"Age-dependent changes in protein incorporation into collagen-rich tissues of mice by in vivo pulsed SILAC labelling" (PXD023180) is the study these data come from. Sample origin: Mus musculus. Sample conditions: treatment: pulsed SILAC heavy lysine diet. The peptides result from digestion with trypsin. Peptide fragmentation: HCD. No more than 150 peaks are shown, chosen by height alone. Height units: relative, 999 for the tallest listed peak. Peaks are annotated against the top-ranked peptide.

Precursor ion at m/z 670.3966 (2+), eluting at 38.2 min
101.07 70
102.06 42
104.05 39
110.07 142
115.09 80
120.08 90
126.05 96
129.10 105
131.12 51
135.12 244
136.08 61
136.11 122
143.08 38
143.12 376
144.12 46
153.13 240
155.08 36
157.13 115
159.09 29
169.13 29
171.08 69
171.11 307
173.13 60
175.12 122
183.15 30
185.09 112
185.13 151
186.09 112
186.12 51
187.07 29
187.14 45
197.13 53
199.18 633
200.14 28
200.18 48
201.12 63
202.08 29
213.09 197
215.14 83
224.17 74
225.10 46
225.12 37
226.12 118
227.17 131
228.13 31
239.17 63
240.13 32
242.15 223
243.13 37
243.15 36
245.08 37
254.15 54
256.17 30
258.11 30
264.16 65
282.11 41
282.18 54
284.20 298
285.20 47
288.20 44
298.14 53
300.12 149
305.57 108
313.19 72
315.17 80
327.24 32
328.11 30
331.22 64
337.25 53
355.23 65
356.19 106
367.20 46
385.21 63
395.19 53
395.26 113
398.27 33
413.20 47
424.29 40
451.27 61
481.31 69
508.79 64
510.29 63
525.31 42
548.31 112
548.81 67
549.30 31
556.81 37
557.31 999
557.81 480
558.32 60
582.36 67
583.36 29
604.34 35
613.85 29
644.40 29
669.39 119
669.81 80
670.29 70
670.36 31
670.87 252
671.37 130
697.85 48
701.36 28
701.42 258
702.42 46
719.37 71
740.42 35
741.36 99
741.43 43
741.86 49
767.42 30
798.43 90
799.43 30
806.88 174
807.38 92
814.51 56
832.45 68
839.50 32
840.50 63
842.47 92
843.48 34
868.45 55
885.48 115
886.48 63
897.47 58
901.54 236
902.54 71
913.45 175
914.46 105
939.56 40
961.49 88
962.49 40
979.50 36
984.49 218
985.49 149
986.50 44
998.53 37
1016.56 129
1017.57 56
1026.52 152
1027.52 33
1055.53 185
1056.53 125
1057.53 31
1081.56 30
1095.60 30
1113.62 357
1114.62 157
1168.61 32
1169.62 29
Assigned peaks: 153.13 y(1) +K[+6.0201]; 282.18 y(2) +E; 395.26 y(3) +I; 510.29 y(4) +D; 644.40 y(5) +K[+6.0201]; 701.42 y(6) +G; 814.51 y(7) +I; 901.54 y(8) +S; 451.27 y(8)^2; 1016.56 y(9) +D; 508.79 y(9)^2; 1113.62 y(10) +P; 557.31 y(10)^2; 613.85 y(11)^2 +I; 227.17 b(2) +LI; 135.12 y(1)-18; 136.11 y(1)-17; 264.16 y(2)-18; 1095.60 y(10)-18; 548.31 y(10)-18^2; 199.18 a(2); 282.11 internal PDS-18; 300.12 internal PDS; 413.20 internal IPDS; 604.34 internal PDSIGK[+6.0201]; 102.06 imm E; 200.18 a(2) M+1; 548.81 y(10)-18^2 M+1; 557.81 y(10)^2 M+1; 558.32 y(10)^2 M+2; 702.42 y(6) M+1; 902.54 y(8) M+1; 1017.57 y(9) M+1; 1114.62 y(10) M+1
Suggested sequence: LIPDSIGK[+6.0201]DIEK[+6.0201]
Estimated confidence: secure, 99%
Modified residues: a heavy SILAC label on K8 and a heavy SILAC label on K12 | Formula: C47[13C]12H102N14O20 | Theoretical neutral mass: 1338.7797 Da | Matched intensity: 37% | Bonds covered: 11 of 11